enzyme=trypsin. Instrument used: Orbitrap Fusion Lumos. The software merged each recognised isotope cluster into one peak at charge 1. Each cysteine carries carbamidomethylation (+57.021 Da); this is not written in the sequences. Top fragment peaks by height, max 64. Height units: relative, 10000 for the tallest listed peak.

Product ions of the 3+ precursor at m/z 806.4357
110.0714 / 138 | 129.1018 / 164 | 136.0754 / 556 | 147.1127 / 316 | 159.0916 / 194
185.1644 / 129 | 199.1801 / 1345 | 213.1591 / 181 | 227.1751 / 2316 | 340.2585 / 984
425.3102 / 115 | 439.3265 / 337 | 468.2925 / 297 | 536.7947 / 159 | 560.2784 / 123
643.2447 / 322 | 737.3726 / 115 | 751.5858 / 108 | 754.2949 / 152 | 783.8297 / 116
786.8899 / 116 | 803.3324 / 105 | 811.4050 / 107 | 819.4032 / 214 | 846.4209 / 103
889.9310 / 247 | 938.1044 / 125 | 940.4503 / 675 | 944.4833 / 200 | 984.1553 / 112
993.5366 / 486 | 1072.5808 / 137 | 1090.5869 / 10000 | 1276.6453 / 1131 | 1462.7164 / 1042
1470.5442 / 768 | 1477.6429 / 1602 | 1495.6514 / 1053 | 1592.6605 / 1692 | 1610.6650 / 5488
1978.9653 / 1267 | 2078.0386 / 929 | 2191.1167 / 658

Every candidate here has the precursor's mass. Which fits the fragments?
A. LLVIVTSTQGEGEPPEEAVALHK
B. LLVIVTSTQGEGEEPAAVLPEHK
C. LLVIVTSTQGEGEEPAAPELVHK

LLVIVTSTQGEGEPPEEAVALHK, choice A. b and y ions that find a matching peak: 13 for A, 11 for B and 11 for C.

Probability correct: 0.95
Matched peaks: 110.0714 = immonium H | 129.1018 = y1-18 | 147.1127 = y1 | 185.1644 = int. LV-28 | 199.1801 = a2 | 213.1591 = int. LV | 227.1751 = b2 | 425.3102 = int. LVIV | 439.3265 = b4 | 468.2925 = y4 | 536.7947 = y10-18(2+) | 786.8899 = y15-18(2+) | 846.4209 = y16(2+) | 889.9310 = y17(2+) | 940.4503 = y18(2+) | 993.5366 = y9 | 1072.5808 = y10-18 | 1090.5869 = y10 | 1276.6453 = y12 | 1462.7164 = y14 | 1978.9653 = y19 | 2191.1167 = y21